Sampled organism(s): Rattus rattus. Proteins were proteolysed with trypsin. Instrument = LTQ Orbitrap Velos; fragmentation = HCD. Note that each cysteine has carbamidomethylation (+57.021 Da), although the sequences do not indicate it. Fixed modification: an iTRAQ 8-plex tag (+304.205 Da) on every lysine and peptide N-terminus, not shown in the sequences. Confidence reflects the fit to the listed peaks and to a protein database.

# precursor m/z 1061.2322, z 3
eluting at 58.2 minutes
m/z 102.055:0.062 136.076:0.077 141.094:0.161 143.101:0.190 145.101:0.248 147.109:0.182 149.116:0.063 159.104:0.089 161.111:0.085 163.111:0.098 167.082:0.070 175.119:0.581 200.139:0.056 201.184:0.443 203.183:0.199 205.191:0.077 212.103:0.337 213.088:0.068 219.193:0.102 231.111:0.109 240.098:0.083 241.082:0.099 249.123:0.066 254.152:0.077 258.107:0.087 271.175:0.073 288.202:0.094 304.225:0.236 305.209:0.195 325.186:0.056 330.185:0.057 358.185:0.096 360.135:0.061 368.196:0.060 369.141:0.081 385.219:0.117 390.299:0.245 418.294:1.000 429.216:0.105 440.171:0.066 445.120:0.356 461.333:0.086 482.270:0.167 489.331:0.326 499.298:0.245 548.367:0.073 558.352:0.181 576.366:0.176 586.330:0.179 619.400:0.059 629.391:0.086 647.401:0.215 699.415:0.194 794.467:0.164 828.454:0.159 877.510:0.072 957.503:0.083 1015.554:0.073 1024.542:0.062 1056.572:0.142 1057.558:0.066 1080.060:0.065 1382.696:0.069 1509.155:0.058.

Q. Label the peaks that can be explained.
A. 175.119 is y1, 288.202 is y2, 499.298 is y4, 586.330 is y5, 699.415 is y6, 828.454 is y7, 957.503 is y8, 1056.572 is y9, 1382.696 is y24²⁺, 418.294 is b1, 489.331 is b2, 576.366 is b3, 647.401 is b4, 794.467 is b5, 271.175 is y2-NH3, 385.219 is y3-NH3, 482.270 is y4-NH3, 558.352 is b3-H2O, 629.391 is b4-H2O, 877.510 is b6-H2O, 390.299 is a1, 461.333 is a2, 548.367 is a3, 619.400 is a4, 212.103 is int PN, 231.111 is int FT-H2O, 240.098 is int EQ-H2O, 249.123 is int FT, 258.107 is int EQ, 325.186 is int PNI, 360.135 is int TEE, 102.055 is imm. E, 136.076 is imm. Y, 305.209 is whole tag, 1057.558 is y9 M+1

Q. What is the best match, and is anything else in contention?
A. LASAFTEEQAVLYNQRVEEISPNIR, confident

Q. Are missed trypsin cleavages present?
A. 1, namely after R16.